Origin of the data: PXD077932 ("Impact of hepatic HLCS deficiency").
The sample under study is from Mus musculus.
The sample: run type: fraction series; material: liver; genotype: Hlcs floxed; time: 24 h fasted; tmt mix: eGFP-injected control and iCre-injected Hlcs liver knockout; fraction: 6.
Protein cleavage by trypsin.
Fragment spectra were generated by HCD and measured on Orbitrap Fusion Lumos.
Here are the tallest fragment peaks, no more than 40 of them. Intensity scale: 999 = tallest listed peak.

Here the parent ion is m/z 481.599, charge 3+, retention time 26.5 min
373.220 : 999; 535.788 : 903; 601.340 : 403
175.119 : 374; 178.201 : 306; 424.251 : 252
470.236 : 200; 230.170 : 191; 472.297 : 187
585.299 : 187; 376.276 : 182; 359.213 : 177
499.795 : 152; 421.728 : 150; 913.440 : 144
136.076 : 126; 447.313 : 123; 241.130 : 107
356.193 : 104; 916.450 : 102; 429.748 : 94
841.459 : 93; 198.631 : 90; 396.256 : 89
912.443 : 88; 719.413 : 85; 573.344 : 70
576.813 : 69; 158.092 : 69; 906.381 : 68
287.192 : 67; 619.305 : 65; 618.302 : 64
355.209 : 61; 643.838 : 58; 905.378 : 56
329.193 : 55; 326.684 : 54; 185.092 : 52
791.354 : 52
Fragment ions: 175.119 y1, 373.220 y3, 585.299 y5, 421.728 y7++, 359.213 b1, 472.297 b2, 601.340 b3, 429.748 b5++, 535.788 b7++, 158.092 y1-NH3, 355.209 y3-H2O, 356.193 y3-NH3, 470.236 y4-H2O, 841.459 b5-NH3, 573.344 a3, 230.170 whole tag
Candidate: (tmt)-ELETRPDPTR [very high, 99%]
Calculated mass: 1441.7728 Da | Share of listed intensity explained: 63% | Backbone bonds with an ion: 6 of 9 | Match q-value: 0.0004 | Residues whose order the peaks leave open: T4-R5, P6-D7, P8-T9